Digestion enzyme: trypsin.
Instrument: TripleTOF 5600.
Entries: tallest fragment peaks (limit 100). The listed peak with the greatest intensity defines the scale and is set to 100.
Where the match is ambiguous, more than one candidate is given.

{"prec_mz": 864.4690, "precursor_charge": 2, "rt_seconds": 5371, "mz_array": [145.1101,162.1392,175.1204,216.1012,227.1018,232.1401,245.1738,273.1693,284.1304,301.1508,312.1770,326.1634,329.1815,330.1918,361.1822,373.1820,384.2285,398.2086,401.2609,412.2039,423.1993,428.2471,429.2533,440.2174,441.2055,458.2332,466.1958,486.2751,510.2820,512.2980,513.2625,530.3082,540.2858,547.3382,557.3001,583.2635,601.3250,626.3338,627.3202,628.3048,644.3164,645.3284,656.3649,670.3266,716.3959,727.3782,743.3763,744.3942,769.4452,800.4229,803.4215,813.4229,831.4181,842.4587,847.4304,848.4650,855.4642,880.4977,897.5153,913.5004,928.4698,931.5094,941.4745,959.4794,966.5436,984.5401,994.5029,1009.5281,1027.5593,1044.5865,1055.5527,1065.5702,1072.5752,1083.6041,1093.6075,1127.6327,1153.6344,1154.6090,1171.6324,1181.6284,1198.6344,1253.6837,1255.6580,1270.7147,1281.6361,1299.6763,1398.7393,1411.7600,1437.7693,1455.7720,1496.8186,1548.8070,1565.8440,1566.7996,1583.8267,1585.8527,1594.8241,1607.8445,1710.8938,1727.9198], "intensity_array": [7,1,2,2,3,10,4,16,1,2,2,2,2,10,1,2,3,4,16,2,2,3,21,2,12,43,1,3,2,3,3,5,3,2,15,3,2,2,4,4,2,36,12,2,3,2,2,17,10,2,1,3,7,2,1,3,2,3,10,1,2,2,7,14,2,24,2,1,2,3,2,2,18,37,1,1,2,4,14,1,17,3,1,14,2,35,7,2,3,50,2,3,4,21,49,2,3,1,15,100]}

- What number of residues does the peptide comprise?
  A total of 15 residues.

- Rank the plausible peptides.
  #1 [iTRAQ4plex]-QGVTDVSQLVVPEGR (confident)

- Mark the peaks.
  1727.9198: parent | 1455.7720: y14 | 458.2332: y4 | 1083.6041: y10 | 645.3284: b5 | 1299.6763: y12 | 984.5401: y9 | 429.2533: b3 | 1072.5752: b9 | 744.3942: b6 | 1198.6344: y11 | 401.2609: a3 | 273.1693: b1 | 557.3001: y5 | 1270.7147: b11 | 959.4794: b8 | 1171.6324: b10 | 656.3649: y6 | 441.2055: y4-NH3 | 330.1918: b2 | 897.5153: y8 | 769.4452: y7 | 232.1401: y2 | 941.4745: b8-H2O | 145.1101: cleaved tag | 1398.7393: y13 | 831.4181: b7 | 530.3082: b4 | 1154.6090: b10-NH3 | 245.1738: a1 | 628.3048: b5-NH3 | 627.3202: b5-H2O | 1437.7693: y14-H2O | 813.4229: b7-H2O | 428.2471: internal-VSQL | 540.2858: y5-NH3 | 880.4977: y8-NH3 | 512.2980: b4-H2O | 1253.6837: b11-NH3 | 227.1018: internal-PE | 329.1815: internal-SQL | 312.1770: b2-H2O | 855.4642: parent-H2O^2 | 1055.5527: b9-NH3 | 440.2174: y4-H2O | 966.5436: y9-H2O | 175.1204: y1 | 727.3782: b6-NH3 | 1153.6344: b10-H2O | 1496.8186: b13 | 361.1822: y3 | 1181.6284: y11-NH3

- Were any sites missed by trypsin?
  No missed sites.

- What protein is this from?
  cytochrome-c oxidase (coxB, O33825), residues 154 to 168; it is shared, with other genes numbering 1.